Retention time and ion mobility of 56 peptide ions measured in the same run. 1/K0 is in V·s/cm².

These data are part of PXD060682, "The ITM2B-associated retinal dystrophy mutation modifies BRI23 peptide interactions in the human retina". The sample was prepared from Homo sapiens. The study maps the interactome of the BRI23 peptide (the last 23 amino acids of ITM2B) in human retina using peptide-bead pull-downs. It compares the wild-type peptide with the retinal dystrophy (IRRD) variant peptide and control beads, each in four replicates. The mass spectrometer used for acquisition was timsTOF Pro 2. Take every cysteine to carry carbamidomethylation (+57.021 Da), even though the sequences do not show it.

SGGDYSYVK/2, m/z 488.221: 10.6 min, 1/K0 0.806
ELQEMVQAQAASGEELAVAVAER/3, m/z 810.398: 39.1 min, 1/K0 1.048
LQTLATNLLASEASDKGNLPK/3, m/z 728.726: 32.4 min, 1/K0 1.011
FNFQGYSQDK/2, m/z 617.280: 21.3 min, 1/K0 0.929
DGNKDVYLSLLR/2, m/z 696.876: 32.8 min, 1/K0 1.002
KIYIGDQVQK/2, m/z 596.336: 12.5 min, 1/K0 0.940
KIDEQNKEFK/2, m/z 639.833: 6.3 min, 1/K0 0.930
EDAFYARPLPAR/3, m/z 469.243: 20.4 min, 1/K0 0.828
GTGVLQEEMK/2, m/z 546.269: 15.9 min, 1/K0 0.884
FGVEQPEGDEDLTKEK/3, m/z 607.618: 17.3 min, 1/K0 0.887
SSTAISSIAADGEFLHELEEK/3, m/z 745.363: 39.1 min, 1/K0 0.981
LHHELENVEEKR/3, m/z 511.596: 7.5 min, 1/K0 0.805
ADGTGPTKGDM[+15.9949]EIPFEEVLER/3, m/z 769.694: 37.7 min, 1/K0 0.913
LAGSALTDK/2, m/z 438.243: 10.0 min, 1/K0 0.781
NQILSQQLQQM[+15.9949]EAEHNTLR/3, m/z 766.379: 31.1 min, 1/K0 0.988
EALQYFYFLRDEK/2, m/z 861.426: 37.0 min, 1/K0 1.136
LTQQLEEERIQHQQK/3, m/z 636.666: 11.2 min, 1/K0 0.882
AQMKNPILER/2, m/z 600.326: 15.4 min, 1/K0 0.927
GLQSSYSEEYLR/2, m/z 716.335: 22.2 min, 1/K0 1.021
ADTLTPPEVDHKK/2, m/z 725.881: 10.9 min, 1/K0 0.990
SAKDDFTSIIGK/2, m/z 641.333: 24.8 min, 1/K0 0.943
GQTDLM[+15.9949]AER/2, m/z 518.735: 12.4 min, 1/K0 0.844
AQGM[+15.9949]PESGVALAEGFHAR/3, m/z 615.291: 28.9 min, 1/K0 0.936
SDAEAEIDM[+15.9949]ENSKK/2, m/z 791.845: 11.6 min, 1/K0 1.085
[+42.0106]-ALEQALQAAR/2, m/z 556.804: 36.1 min, 1/K0 0.912
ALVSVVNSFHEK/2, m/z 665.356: 24.4 min, 1/K0 1.025
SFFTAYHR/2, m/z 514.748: 19.6 min, 1/K0 0.864
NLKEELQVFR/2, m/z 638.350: 27.7 min, 1/K0 0.968
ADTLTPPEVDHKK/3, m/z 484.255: 10.8 min, 1/K0 0.749
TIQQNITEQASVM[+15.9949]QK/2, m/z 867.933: 23.0 min, 1/K0 1.093
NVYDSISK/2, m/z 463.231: 12.9 min, 1/K0 0.805
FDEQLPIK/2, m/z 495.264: 24.1 min, 1/K0 0.835
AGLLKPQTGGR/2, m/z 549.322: 9.6 min, 1/K0 0.897
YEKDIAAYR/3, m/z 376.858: 11.4 min, 1/K0 0.753
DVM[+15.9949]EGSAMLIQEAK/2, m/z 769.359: 31.7 min, 1/K0 1.061
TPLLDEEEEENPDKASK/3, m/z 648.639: 16.4 min, 1/K0 0.907
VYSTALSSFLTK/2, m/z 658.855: 35.3 min, 1/K0 0.981
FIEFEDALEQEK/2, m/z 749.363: 33.5 min, 1/K0 1.023
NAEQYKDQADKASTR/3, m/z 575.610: 6.8 min, 1/K0 0.835
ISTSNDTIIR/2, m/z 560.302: 14.7 min, 1/K0 0.875
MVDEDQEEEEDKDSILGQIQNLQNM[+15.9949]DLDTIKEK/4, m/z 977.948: 40.6 min, 1/K0 1.145
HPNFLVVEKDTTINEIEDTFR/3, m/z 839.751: 37.9 min, 1/K0 0.980
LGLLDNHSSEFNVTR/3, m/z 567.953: 27.7 min, 1/K0 0.813
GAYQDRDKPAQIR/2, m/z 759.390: 7.4 min, 1/K0 1.017
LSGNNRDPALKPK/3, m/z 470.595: 6.7 min, 1/K0 0.769
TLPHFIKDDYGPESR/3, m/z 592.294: 21.4 min, 1/K0 0.835
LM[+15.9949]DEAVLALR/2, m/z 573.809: 32.7 min, 1/K0 0.890
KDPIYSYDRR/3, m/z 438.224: 10.7 min, 1/K0 0.756
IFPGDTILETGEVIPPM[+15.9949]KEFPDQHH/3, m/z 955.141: 38.7 min, 1/K0 1.088
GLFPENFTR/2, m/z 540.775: 31.1 min, 1/K0 0.859
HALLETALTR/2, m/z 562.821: 20.6 min, 1/K0 0.902
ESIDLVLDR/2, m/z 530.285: 28.9 min, 1/K0 0.873
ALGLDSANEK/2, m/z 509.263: 12.8 min, 1/K0 0.857
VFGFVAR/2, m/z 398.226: 25.6 min, 1/K0 0.763
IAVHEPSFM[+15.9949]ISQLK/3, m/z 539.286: 32.1 min, 1/K0 0.803
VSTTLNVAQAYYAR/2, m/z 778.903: 27.2 min, 1/K0 1.062